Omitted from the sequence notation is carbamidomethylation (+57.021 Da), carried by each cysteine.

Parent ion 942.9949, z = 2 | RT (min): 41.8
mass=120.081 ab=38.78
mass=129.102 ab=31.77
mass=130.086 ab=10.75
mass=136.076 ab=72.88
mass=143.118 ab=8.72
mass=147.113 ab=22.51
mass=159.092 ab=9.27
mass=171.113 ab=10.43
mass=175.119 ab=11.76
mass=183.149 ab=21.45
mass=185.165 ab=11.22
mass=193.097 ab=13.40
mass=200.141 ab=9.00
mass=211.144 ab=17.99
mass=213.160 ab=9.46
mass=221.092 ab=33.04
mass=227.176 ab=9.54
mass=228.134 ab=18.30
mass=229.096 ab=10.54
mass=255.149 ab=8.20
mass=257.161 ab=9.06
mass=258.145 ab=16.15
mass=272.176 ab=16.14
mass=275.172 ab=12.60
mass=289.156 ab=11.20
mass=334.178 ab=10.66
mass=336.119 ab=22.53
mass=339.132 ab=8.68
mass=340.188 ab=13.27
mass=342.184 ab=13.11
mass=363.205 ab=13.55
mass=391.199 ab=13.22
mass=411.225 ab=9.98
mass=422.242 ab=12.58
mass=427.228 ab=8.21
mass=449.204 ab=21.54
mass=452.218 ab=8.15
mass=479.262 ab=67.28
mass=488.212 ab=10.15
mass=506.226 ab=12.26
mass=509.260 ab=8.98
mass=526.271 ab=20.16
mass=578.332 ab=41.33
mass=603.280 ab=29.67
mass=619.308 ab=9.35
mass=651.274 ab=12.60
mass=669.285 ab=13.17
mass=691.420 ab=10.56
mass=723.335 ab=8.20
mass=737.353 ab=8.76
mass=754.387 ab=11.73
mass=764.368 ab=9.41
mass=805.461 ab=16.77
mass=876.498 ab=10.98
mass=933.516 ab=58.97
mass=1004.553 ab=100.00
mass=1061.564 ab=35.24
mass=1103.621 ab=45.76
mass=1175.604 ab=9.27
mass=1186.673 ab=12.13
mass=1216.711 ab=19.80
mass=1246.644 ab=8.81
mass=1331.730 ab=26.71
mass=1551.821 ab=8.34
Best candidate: WLPLEANPDVTNQFLK (probable, 90%)
PTMs: none | Elemental formula: C88H133N21O25 | Theoretical neutral mass: 1883.9781 Da | Precursor error: -1.5 ppm | Bond coverage: 4 of 15 | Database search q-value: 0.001 | Measured neutral mass: 1883.975 Da | Residues the ladder does not order: W1-E5, P8-L15
Peak labels:
imm. F: 120.081
y1-H2O: 129.102
y1-NH3: 130.086
y1: 147.113
imm. W: 159.092
a2: 272.176
y9: 1061.564
y10: 1175.604
y11: 1246.644

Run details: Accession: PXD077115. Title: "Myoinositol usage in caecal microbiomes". The material is from Gallus gallus. Sample details: material: enrichment culture cell pellet from caecal digesta; treatment: 13C-labelled myo-inositol, 1 mM; dose: 1 mM; time: 8 hour incubation; medium: anaerobic minimal medium, 39 °C. Proteins were proteolysed with trypsin. Spectra were recorded on Q Exactive HF using HCD fragmentation.